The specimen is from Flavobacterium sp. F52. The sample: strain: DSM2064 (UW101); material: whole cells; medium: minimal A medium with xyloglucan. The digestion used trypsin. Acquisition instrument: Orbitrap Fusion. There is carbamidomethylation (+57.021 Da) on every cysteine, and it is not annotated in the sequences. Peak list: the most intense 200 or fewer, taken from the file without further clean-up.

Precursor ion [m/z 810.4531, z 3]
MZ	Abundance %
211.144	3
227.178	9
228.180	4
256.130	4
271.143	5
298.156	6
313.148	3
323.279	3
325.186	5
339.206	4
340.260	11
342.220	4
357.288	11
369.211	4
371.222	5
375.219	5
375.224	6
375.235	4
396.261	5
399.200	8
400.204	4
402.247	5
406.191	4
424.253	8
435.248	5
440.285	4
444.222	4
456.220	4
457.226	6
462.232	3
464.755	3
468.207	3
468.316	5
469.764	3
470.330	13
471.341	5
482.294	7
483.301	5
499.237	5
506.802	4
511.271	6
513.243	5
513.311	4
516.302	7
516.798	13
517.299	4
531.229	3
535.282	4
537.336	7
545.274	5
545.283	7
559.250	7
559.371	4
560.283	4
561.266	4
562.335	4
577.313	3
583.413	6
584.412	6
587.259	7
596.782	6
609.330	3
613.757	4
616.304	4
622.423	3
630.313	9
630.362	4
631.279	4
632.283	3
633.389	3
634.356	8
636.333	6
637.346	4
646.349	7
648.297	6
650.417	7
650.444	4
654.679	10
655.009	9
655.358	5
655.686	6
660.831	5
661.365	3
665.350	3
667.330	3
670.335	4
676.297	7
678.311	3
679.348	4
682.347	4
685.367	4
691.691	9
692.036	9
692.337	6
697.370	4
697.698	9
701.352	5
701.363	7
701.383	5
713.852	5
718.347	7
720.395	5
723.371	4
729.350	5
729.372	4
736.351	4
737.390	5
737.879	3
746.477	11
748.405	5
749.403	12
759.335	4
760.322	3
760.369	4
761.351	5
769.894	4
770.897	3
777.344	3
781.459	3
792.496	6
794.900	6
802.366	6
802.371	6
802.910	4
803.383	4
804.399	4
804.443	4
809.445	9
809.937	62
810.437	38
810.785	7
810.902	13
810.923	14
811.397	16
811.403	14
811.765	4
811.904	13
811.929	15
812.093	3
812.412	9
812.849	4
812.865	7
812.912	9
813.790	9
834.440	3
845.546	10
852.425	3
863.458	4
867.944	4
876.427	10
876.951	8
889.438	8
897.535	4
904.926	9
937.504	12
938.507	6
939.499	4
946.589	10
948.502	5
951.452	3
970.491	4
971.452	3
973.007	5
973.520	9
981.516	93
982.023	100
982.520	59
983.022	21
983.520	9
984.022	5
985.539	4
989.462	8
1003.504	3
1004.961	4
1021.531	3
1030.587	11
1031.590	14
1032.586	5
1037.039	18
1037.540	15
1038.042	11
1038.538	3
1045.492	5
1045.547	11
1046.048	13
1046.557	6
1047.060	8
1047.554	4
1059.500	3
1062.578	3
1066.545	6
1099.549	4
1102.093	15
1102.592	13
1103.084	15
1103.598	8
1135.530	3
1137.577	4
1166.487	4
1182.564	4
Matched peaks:
375.224 y3
937.504 y8
1066.545 y9
769.894 y13++
981.516 y17++
1045.547 y18++
697.370 y18+++
1102.093 y19++
227.178 b2
340.260 b3
468.316 b4
792.496 b7
648.297 y11-NH3++
867.944 y15-NH3++
973.007 y17-NH3++
1037.039 y18-NH3++
804.443 precursor-H2O+++
313.148 PTN internal
325.186 PIN internal
424.253 PINV internal
440.285 INVL internal
537.336 PINVL internal
650.417 PINVLL internal
938.507 y8 M+1
982.023 y17++ M+1
982.520 y17++ M+2
983.022 y17++ M+3
1037.540 y18-NH3++ M+1
1038.042 y18-NH3++ M+2
1038.538 y18-NH3++ M+3
1046.048 y18++ M+1
1046.557 y18++ M+2
1047.060 y18++ M+3
1102.592 y19++ M+1
Peptide candidates:
- LLLQPINVLLMDEPTNHLDIK: 90%
PTMs: none | Chemical formula: C110H185N27O32S | Monoisotopic mass: 2428.3400 Da | Intensity explained: 33% | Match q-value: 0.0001 | Observed mass: 2428.337 Da | Stretches of unproven order: P5-N7, L9-D12, P14-L18, D19-K21